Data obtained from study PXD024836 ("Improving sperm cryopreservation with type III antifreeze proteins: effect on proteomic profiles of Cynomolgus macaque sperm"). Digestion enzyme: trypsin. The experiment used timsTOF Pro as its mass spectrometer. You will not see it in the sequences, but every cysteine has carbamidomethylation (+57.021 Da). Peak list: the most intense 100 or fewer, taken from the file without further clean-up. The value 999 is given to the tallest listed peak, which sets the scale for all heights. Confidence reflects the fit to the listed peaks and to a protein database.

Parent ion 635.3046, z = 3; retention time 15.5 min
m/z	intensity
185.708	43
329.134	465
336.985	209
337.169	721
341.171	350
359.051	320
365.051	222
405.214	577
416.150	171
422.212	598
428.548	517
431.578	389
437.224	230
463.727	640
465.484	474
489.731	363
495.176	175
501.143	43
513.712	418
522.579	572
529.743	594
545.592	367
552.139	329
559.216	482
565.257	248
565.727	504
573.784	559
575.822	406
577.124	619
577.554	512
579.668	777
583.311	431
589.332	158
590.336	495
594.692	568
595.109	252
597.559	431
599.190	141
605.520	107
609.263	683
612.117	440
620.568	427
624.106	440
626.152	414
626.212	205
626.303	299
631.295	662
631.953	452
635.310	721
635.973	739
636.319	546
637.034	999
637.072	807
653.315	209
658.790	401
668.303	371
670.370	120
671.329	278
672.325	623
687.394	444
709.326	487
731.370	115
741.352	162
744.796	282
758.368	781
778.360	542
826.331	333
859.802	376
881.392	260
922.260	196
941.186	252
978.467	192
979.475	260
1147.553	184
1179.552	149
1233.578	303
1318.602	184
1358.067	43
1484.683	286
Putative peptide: RGPS(-18.01)GPHSPACMVPAATTK
Match confidence: long shot
Close rivals: none
Annotation: 687.394 y7, 978.467 y9 +CM, 489.731 y9^2, 573.784 y11^2 +PA, 1233.578 y12 +S, 437.224 b5, 671.329 b7 +PH, 758.368 b8 +S, 463.727 b10^2 +PA, 609.263 b12^2 +CM, 658.790 b13^2 +V, 1484.683 b15 +PA, 778.360 b16^2 +A, 670.370 y7-NH3, 565.257 y11-NH3^2, 653.315 b7-H2O, 741.352 b8-NH3, 635.310 precursor^3